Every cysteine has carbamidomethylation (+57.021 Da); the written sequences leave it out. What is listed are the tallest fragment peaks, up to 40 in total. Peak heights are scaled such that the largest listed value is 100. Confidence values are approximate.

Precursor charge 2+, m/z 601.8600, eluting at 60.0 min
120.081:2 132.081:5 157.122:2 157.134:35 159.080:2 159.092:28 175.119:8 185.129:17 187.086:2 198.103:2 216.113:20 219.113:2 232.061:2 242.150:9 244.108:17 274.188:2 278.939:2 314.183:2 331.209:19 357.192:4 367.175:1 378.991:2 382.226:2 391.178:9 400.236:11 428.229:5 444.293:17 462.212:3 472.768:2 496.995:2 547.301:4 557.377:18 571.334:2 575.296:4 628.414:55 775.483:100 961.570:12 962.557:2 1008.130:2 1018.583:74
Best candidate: ALGWFALLGVR (probable)
Modifications: none | Elemental formula: C59H91N15O12 | Monoisotopic mass: 1201.6972 Da | Share of listed intensity explained: 94% | Protein: Peroxisomal leader peptide-processing protease (TYSND1, Q2T9J0) | Species: Homo sapiens | Residues the ladder does not order: A1-L2
Assigned peaks: 775.483 = y7+, 1018.583 = y9+, 628.414 = y6+, 157.134 = a2+, 159.092 = immonium W, 216.113 = internal GW-CO, 331.209 = y3+, 557.377 = y5+, 444.293 = y4+, 185.129 = b2+, 244.108 = internal GW, 961.570 = y8+, 400.236 = a4+, 391.178 = internal GWF, 242.150 = b3+, 175.119 = y1+, 428.229 = b4+, 575.296 = b5+, 357.192 = internal LGW, 547.301 = a5+, 462.212 = internal GWFA, 120.081 = immonium F, 274.188 = y2+, 472.768 = y8-NH3++, 314.183 = y3-NH3+, 219.113 = internal FA

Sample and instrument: The material is from Homo sapiens. Digestion was done with trypsin. The fragments were produced by HCD.